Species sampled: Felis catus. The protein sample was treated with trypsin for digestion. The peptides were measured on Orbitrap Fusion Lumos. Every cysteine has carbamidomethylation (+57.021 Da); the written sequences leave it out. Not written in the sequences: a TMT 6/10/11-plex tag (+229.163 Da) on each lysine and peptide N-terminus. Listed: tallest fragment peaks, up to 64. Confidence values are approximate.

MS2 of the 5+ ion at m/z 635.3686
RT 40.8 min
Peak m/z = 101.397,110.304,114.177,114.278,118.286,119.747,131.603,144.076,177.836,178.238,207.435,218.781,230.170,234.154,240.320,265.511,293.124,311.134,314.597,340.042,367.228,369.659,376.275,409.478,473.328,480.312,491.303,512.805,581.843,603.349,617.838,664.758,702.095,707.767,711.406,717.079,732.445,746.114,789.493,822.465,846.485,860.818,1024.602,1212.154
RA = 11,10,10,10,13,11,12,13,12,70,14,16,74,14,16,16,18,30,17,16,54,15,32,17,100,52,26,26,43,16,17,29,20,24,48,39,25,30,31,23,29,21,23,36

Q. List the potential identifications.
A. {"HLLDNDDEGKPVKPPTQQPK": "99%"}

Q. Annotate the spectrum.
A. y2 at 473.328 | cleaved tag at 230.170 | b1 at 367.228 | b2 at 480.312 | b13^3 at 717.079 | y1 at 376.275 | y10^2 at 789.493 | y14^3 at 746.114 | y12^3 at 664.758 | y7^2 at 512.805 | y9-NH3^2 at 732.445 | y13^3 at 707.767 | b5 at 822.465 | y7 at 1024.602 | y17^3 at 860.818